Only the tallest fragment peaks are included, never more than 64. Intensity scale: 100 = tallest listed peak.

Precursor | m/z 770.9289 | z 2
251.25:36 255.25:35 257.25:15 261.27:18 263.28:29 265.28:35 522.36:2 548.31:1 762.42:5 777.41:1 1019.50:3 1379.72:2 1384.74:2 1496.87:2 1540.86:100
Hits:
1) (tmtpro)-GEGTQNQAK(tmtpro) (0.90)
PTMs: a TMTpro tag on the N-terminus and a TMTpro tag on K9 | Formula: C52[13C]14H111N15[15N]4O22 | Calculated monoisotopic mass: 1539.8502 Da | Intensity explained: 39% | Bond coverage: 3 of 8 | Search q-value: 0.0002
Annotation: 522.36 y2 | 548.31 b3 | 762.42 precursor-NH3++ | 777.41 b5 | 1019.50 b7 | 1540.86 precursor

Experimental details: Sample: Cricetulus griseus. Sample details: run type: fraction series; strain: CHO-K1 GS; material: cells; extract: tryptic peptides, high pH reversed-phase fraction; fraction: fraction 2. The proteins underwent trypsin digestion. Tandem mass spectra were obtained on timsTOF Pro.